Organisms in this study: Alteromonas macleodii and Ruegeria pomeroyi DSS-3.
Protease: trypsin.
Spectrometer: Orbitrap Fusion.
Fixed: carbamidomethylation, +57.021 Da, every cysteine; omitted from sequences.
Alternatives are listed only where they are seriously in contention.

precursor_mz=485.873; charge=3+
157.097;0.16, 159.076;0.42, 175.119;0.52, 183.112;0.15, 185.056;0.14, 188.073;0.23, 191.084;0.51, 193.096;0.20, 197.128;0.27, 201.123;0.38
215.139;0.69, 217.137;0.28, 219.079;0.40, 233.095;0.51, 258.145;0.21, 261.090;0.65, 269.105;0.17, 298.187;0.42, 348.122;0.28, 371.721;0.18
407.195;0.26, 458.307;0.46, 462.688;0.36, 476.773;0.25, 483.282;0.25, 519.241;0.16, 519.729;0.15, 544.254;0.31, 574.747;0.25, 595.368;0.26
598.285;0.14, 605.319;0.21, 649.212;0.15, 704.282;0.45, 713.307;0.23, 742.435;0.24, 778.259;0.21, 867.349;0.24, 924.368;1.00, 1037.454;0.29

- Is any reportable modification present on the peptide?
  No reportable modification.

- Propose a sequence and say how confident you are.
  {"ASMEIGYCHMEK": 0.99}

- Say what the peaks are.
  407.20 (y3); 544.25 (y4); 704.28 (y5); 867.35 (y6); 924.37 (y7); 462.69 (y7++); 1037.45 (y8); 159.08 (b2); 258.15 (y2-H2O); 574.75 (y9-H2O++); 348.12 (SME internal)

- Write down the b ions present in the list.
  b2.